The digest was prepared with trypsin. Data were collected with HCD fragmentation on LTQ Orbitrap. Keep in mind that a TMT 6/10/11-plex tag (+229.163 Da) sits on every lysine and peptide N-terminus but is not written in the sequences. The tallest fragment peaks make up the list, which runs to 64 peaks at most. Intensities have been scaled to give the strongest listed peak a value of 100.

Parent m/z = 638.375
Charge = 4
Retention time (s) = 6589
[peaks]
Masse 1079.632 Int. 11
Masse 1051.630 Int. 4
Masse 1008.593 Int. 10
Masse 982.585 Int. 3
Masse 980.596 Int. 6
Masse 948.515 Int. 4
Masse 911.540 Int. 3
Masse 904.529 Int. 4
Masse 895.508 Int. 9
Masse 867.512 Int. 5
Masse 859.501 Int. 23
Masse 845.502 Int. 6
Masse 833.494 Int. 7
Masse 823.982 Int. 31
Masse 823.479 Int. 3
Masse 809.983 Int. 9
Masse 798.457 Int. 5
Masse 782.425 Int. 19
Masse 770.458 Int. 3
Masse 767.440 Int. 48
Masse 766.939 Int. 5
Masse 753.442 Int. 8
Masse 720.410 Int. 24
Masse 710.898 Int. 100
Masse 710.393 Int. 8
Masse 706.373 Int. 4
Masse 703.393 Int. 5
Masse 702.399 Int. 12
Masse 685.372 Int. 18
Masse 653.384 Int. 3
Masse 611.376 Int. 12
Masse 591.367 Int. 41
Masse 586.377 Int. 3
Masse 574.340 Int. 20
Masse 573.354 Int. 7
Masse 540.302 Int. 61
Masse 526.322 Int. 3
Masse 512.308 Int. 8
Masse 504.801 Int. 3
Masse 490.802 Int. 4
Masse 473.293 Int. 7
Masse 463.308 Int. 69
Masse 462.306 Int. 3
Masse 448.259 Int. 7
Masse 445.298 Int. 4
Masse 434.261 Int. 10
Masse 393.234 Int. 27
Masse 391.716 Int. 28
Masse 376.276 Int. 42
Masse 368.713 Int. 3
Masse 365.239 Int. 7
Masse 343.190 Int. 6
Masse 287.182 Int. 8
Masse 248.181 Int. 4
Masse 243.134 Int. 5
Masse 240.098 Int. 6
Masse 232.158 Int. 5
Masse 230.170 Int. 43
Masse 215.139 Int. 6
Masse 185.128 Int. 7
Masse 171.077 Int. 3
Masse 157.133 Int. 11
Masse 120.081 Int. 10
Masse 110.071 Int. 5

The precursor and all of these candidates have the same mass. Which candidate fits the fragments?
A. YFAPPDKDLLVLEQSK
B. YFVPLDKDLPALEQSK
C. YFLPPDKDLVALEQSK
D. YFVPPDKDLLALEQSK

YFVPPDKDLLALEQSK, choice D. Totals of matched b and y ions: 10 for A, 12 for B, 13 for C and 15 for D.

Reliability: very high, 99%
Labelled peaks: b(8)++ 710.898, y(2)+ 463.308, b(2)+ 540.302, b(9)++ 767.440, whole tag 230.170, y(1)+ 376.276, y(3)+ 591.367, b(10)++ 823.982, b(1)+ 393.234, y(4)+ 720.410, b(11)++ 859.501, y(3)-NH3+ 574.340, int. PPDKD 782.425, int. PDKD 685.372, y(4)-H2O+ 702.399, a(3)+ 611.376, int. LA-CO 157.133, y(15)++ 1079.632, F immonium 120.081, int. PPDKDL 895.508, a(2)+ 512.308, y(3)-H2O++ 287.182, y(3)-H2O+ 573.354, int. DK 473.293, int. LA 185.128, a(1)+ 365.239, y(5)+ 833.494, int. LE-CO 215.139, int. PDKDL 798.457, int. LE 243.134, y(2)++ 232.158, y(6)+ 904.529, y(2)-H2O+ 445.298, b(7)++ 653.384, int. PDKDLL 911.540, int. KDL 586.377